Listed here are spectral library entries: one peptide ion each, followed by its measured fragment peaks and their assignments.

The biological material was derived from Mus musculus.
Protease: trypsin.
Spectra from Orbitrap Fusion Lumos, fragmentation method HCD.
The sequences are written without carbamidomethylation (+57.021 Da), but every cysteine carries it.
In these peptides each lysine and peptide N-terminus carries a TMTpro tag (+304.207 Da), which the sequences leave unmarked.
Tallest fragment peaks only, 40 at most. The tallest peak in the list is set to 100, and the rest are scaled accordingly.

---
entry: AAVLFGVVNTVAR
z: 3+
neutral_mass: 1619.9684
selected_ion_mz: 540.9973
mz_values: [110.071, 120.081, 167.093, 175.119, 178.257, 195.088, 205.097, 230.170, 293.716, 305.215, 323.225, 350.258, 376.251, 388.724, 399.717, 415.209, 417.235, 418.299, 443.204, 446.272, 447.289, 451.320, 498.245, 508.342, 518.363, 543.287, 546.357, 558.002, 560.315, 600.682, 638.376, 639.383, 642.358, 659.384, 659.442, 758.452, 806.507, 815.474, 863.531, 962.538]
intensity_values: [15, 71, 10, 21, 6, 11, 8, 7, 53, 8, 5, 32, 14, 14, 6, 14, 6, 8, 11, 10, 50, 10, 8, 49, 9, 6, 100, 6, 34, 7, 10, 42, 6, 47, 70, 11, 5, 47, 23, 18]
assignment: [null, "imm(F)", null, "y1", null, null, "int(FG)", null, null, "whole tag", null, null, "b1", null, null, null, null, null, null, "y4", "b2", null, null, null, "a3", "y5-NH3", "b3", null, "y5", null, null, null, "y6-NH3", "y6", "b4", "y7", "b5", "y8", "b6", "y9"]
Match confidence: 99%

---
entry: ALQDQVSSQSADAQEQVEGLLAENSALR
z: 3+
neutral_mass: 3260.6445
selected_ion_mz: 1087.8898
mz_values: [101.071, 175.119, 178.261, 216.098, 240.098, 241.082, 244.093, 258.109, 285.119, 323.226, 348.257, 369.138, 376.251, 446.272, 480.278, 480.780, 489.337, 523.794, 560.317, 617.394, 689.357, 732.422, 760.396, 860.481, 873.482, 931.554, 932.558, 959.549, 986.567, 1043.586, 1046.593, 1047.581, 1115.602, 1133.613, 1155.619, 1172.624, 1262.677, 1271.695, 1400.762, 1529.801]
intensity_values: [12, 40, 100, 15, 19, 12, 14, 23, 12, 11, 16, 12, 53, 13, 14, 16, 31, 24, 46, 44, 33, 65, 69, 88, 56, 12, 13, 95, 12, 62, 30, 18, 12, 18, 12, 73, 12, 29, 15, 25]
assignment: ["imm(Q)", "y1", null, "int(SQ)", "int(QE-H2O)", null, "int(QD)", "int(QE)", null, null, "a1", null, "b1", "y4", null, null, "b2", null, "y5", "b3", "y6", "b4", "y7", "b5", "y8", "a6", "a6 M+1", "b6", "y9", "y10", null, null, "b8-H2O", "b8", null, "y11", null, "y12", null, null]
Match confidence: 99%

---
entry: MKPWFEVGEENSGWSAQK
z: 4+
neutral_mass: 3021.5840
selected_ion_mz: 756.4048
mz_values: [120.081, 159.092, 230.171, 305.215, 338.183, 388.288, 402.223, 419.258, 430.733, 434.783, 451.320, 562.352, 566.327, 571.358, 576.349, 579.380, 580.363, 620.893, 623.348, 649.884, 650.420, 685.423, 714.405, 737.449, 749.454, 763.939, 792.451, 799.474, 799.977, 821.449, 856.969, 878.471, 913.541, 921.492, 978.511, 991.558, 992.559, 1015.586, 1048.576, 1050.544]
intensity_values: [45, 79, 29, 31, 27, 25, 48, 50, 50, 29, 89, 41, 33, 31, 25, 51, 25, 30, 100, 29, 40, 30, 94, 53, 23, 67, 29, 28, 36, 24, 56, 84, 34, 42, 26, 23, 25, 34, 29, 31]
assignment: ["imm(F)", "imm(W)", null, "whole tag", null, null, null, null, null, "b2 2+", "y1", "y2-NH3", null, null, "b4 2+", "y2", null, null, null, "b5 2+", "y3", null, "b6 2+", "y4", null, "b7 2+", "b8 2+", null, null, null, "b9 2+", null, null, "b10 2+", "b11 2+", null, null, null, null, "b13 2+"]
Match confidence: 99%

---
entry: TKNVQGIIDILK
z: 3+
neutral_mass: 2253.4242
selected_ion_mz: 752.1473
mz_values: [110.071, 120.081, 175.119, 178.256, 230.170, 232.177, 305.215, 323.225, 388.288, 406.260, 420.242, 451.320, 476.807, 512.345, 526.342, 540.319, 564.404, 567.309, 568.314, 590.372, 618.379, 618.882, 653.403, 661.427, 675.425, 677.490, 680.395, 681.398, 724.439, 731.968, 789.480, 792.518, 846.022, 905.601, 952.609, 1047.653, 1049.162, 1075.706, 1422.842, 1577.952]
intensity_values: [11, 15, 10, 12, 51, 11, 33, 19, 14, 8, 27, 91, 30, 25, 30, 12, 51, 19, 52, 48, 10, 89, 30, 36, 50, 40, 12, 100, 13, 20, 87, 38, 16, 32, 9, 11, 21, 19, 9, 9]
assignment: [null, null, null, null, null, null, "whole tag", null, null, "b1", null, "y1", "b3 2+", null, "b4 2+", null, "y2", null, null, "b5 2+", null, "b6 2+", null, null, "b7 2+", "y3", null, null, null, "b8 2+", "b9 2+", "y4", "b10 2+", "y5", "b3", null, null, "y7", null, "b9"]
Match confidence: 99%

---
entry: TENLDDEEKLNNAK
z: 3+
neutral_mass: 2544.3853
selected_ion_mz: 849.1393
mz_values: [175.156, 178.262, 210.026, 230.170, 232.177, 305.215, 367.979, 388.289, 406.263, 451.319, 501.000, 522.358, 535.306, 593.024, 636.401, 648.416, 649.348, 743.378, 750.443, 762.432, 768.955, 841.942, 843.131, 863.529, 877.461, 955.507, 992.489, 1012.526, 1048.046, 1121.535, 1158.625, 1185.630, 1186.130, 1193.143, 1194.143, 1194.640, 1250.574, 1267.605, 1525.739, 1638.829]
intensity_values: [7, 100, 12, 78, 7, 40, 9, 18, 26, 43, 11, 27, 20, 12, 22, 14, 24, 13, 38, 15, 8, 26, 9, 18, 29, 13, 35, 18, 10, 12, 16, 15, 27, 10, 12, 91, 18, 13, 7, 9]
assignment: [null, null, null, null, null, "whole tag", null, null, "b1", "y1", null, "y2", "b2", null, "y3", "y6 2+", "b3", null, "y4", "b4", "y8-NH3 2+", "b9 2+", "p-H2O 3+", "y5", "b5", "b11 2+", "b6", "b12 2+", "b13 2+", "b7", null, null, null, null, null, null, "b8", null, null, null]
Match confidence: 99%

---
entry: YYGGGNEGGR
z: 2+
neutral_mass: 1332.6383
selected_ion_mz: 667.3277
mz_values: [112.087, 149.132, 149.144, 149.152, 149.164, 158.092, 167.056, 175.119, 178.260, 225.043, 230.170, 239.095, 246.156, 272.136, 285.010, 289.162, 293.178, 299.062, 305.215, 323.225, 341.018, 355.069, 359.028, 440.283, 468.279, 515.222, 601.362, 631.341, 688.364, 703.311, 802.403, 866.378, 916.449, 1029.443, 1104.483, 1156.494, 1158.497, 1159.505, 1173.509, 1176.519]
intensity_values: [7, 8, 20, 23, 9, 12, 12, 21, 25, 13, 19, 15, 7, 6, 10, 45, 7, 7, 15, 21, 11, 15, 93, 12, 26, 7, 6, 11, 8, 17, 8, 30, 12, 12, 17, 9, 11, 16, 55, 100]
assignment: ["imm(R-NH3)", null, null, null, null, "y1-NH3", null, "y1", null, null, null, null, null, "y3-NH3", null, "y3", null, null, "whole tag", null, null, null, null, "a1", "b1", "y5-NH3", null, "b2", "b3", "y8", "b5", "y9", "b6", null, null, null, null, null, null, null]
Match confidence: 99%